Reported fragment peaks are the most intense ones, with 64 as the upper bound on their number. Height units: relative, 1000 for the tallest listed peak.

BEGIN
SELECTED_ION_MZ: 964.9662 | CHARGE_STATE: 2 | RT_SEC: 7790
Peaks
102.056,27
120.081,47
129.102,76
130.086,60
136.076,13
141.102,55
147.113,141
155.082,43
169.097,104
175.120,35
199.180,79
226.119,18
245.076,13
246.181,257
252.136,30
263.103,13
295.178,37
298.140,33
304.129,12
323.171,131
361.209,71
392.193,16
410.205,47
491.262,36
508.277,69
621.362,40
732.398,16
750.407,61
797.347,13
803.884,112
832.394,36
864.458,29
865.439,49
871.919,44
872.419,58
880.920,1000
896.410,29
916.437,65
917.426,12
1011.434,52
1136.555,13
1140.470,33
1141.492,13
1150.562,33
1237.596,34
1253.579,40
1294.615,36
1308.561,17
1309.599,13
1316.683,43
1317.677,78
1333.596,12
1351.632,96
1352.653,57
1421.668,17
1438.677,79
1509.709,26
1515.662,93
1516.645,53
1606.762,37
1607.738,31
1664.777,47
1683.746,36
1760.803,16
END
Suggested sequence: PAPGPASGGSGEVDELFDVK [confident, 99%]
PTMs: none
Error: +0.8 ppm
Intensity explained: 79%
Bonds covered: 17 of 19
Observed mass: 1927.918 Da
Peaks accounted for: imm(E) 102.056, imm(F) 120.081, y1-H2O+ 129.102, y1-NH3+ 130.086, a2+ 141.102, y1+ 147.113, int. PG 155.082, b2+ 169.097, int. APG 226.119, int. DE 245.076, y2+ 246.181, int. PGP 252.136, int. FD 263.103, a4+ 295.178, b4+ 323.171, y3+ 361.209, int. PGPAS 410.205, b6+ 491.262, y4+ 508.277, y5+ 621.362, y6-H2O+ 732.398, y6+ 750.407, y16++ 803.884, y17++ 832.394, y7+ 865.439, y18-H2O++ 871.919, y18-H2O++ M+1 872.419, y18++ 880.920, y19++ 916.437, y10+ 1150.562, y11+ 1237.596, y12+ 1294.615, b15+ 1308.561, y13+ 1351.632, b16+ 1421.668, y14+ 1438.677, y15+ 1509.709, y16+ 1606.762, b18+ 1683.746

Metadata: The sample comes from Homo sapiens. Conditions of this sample: strain: MCF7; material: cell line. Dissociation method: HCD.